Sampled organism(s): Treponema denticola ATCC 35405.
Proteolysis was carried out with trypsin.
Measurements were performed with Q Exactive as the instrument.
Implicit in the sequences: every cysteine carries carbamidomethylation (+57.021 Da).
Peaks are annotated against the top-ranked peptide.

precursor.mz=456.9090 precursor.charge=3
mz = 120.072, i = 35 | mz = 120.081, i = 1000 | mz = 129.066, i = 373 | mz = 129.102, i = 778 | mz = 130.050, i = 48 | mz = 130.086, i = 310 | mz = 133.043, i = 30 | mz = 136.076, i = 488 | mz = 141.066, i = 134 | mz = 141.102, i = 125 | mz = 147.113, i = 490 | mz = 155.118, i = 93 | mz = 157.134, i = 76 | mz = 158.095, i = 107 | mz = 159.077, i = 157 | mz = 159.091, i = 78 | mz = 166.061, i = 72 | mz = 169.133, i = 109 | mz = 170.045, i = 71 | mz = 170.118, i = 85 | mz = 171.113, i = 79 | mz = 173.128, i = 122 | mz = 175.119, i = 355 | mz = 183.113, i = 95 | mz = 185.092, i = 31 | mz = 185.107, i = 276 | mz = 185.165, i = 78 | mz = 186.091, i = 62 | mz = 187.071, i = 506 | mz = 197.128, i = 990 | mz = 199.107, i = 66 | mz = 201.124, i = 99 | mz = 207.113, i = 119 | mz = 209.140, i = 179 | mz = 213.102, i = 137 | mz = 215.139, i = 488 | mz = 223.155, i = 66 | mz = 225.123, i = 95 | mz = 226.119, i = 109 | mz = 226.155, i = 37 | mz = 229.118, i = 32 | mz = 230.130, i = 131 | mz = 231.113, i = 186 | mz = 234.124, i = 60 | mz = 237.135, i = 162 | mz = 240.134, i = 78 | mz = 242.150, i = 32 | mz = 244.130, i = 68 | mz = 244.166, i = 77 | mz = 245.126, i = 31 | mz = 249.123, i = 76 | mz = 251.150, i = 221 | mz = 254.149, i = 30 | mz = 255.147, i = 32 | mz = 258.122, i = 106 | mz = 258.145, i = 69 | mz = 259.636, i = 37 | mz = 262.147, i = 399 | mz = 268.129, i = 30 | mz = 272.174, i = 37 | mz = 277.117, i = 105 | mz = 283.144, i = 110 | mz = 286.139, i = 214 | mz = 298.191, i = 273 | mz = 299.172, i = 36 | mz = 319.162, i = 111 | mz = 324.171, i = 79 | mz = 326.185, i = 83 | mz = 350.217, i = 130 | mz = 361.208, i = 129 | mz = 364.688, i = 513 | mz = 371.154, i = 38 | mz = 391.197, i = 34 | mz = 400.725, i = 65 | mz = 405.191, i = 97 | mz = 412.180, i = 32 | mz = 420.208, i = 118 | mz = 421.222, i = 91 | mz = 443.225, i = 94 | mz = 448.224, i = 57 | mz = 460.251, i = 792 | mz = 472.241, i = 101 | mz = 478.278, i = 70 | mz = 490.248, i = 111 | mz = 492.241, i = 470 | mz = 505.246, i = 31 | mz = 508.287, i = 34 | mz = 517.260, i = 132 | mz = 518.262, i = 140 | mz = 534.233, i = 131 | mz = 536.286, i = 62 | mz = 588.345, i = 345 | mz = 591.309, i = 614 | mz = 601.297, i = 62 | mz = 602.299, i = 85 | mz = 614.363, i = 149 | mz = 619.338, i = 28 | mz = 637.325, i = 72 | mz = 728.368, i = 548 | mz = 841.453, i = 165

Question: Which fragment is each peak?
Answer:
y_5	591.309
y_6	728.368
y_6^2	364.688
a_2	215.139
y_4	492.241
y_2	262.147
y_1	175.119
GEV internal	286.139
y_7	841.453
VLH internal	350.217
b_2-18	225.123
y_3	391.197
y_2-17	245.126
GEV-18 internal	268.129

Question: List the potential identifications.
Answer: EIGEVLHVTESR, probability 0.99
Probably co-isolated: LNHLLSAVPTGDK (3+, m/z 455.59): y_1 147.113, y_3 319.162, y_4 420.208, b_4 478.278, y_5 517.260